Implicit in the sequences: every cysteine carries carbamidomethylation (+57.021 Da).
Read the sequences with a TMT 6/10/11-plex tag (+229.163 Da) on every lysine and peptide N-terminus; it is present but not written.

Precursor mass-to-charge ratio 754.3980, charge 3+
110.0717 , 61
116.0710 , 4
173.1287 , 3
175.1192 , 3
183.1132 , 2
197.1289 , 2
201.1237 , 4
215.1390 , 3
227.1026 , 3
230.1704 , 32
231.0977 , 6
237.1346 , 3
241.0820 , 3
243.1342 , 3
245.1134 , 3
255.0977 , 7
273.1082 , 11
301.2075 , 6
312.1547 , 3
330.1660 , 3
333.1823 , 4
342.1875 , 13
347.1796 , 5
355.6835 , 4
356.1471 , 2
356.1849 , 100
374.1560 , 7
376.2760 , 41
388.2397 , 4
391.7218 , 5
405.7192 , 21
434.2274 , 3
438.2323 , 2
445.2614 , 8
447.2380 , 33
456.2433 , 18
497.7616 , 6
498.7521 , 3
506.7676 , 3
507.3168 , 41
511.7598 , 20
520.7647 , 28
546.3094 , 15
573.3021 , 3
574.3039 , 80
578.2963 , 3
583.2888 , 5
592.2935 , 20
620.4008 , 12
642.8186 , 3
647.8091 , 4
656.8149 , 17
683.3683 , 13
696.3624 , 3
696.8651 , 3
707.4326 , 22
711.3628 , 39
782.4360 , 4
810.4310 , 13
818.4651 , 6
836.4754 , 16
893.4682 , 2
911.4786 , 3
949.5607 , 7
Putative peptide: ASGEHVTEE(me)EIESLMK
Reliability: likely, 75%
Lower-ranked matches: ASGEHVTE(me)EEIESLMK [unlikely, 5%]; ASGEHVTEEE(me)IESLMK [unlikely, 5%]
The site of the modification is ambiguous.
Fragment matches, assuming the first: [(110.0717, "H immonium"), (173.1287, "internal VT-CO"), (183.1132, "internal VT-H2O"), (201.1237, "internal VT"), (215.1390, "internal EI-CO"), (230.1704, "whole tag"), (231.0977, "internal TE"), (237.1346, "internal HV"), (243.1342, "internal EI"), (245.1134, "internal EE(me)-CO"), (255.0977, "internal EE(me)-H2O"), (273.1082, "internal EE(me)"), (301.2075, "b1"), (312.1547, "internal VTE-H2O"), (330.1660, "internal VTE"), (347.1796, "b5-H2O++"), (356.1471, "internal TEE(me)-H2O"), (356.1849, "b5++"), (374.1560, "internal TEE(me)"), (376.2760, "y1"), (388.2397, "b2"), (405.7192, "b6++"), (445.2614, "b3"), (447.2380, "b7-H2O++"), (456.2433, "b7++"), (507.3168, "y2"), (511.7598, "b8-H2O++"), (520.7647, "b8++"), (546.3094, "a4"), (574.3039, "b4"), (583.2888, "b9-H2O++"), (592.2935, "b9++"), (620.4008, "y3"), (647.8091, "b10-H2O++"), (656.8149, "b10++"), (683.3683, "a5"), (707.4326, "y4"), (711.3628, "b5"), (782.4360, "a6"), (810.4310, "b6"), (818.4651, "y5-H2O"), (836.4754, "y5"), (893.4682, "b7-H2O"), (911.4786, "b7"), (949.5607, "y6")]

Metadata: The analysed material came from Mus musculus. Proteome profiling of tibialis anterior muscle from wild-type C57BL/6 mice and two dystrophin-deficient Duchenne muscular dystrophy models (mdx and mdx52) at three ages, with three mice per group. Each age was analysed as one TMT10 set containing all three genotypes, then fractionated by peptide isoelectric focusing. Conditions of this sample: strain: C57BL/6 background; material: tibialis anterior muscle; health: mixed: healthy and Duchenne muscular dystrophy models; multiplexed genotypes: wild type, mdx, mdx52 (3 mice each); fraction: IEF fraction 49. Proteins were cut into peptides with trypsin. Spectra were acquired by HCD fragmentation; the instrument was Q Exactive.